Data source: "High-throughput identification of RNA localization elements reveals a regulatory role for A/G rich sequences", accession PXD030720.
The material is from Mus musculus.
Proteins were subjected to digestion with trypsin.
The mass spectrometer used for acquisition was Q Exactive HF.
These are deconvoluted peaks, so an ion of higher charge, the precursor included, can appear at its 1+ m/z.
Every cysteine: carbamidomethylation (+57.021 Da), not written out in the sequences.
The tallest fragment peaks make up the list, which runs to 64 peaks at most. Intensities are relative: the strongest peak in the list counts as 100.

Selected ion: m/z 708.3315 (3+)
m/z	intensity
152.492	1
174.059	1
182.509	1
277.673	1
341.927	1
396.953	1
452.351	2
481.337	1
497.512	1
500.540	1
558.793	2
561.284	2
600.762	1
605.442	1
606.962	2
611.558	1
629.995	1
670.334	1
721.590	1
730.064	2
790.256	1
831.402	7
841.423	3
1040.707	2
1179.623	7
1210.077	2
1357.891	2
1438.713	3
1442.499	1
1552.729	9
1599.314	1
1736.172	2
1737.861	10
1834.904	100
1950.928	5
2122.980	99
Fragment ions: b1 174.06, y11 1179.62, y14 1552.73, y16 1737.86, y17 1834.90, prec 2122.98
Best hit: (ac)-MDPGKDEESRPQPSGPPTR
Match probability: 0.90
Modified residues: acetylation on the N-terminus
Monoisotopic mass: 2121.9749 Da
Error: -1.1 ppm
Intensity explained: 81%
Backbone bonds with an ion: 5 of 18
From protein: DNA excision repair protein ERCC-1 (Ercc1, P07903)
Position in protein: 1-19
Protein's organism: Mus musculus
Measured neutral mass: 2121.973 Da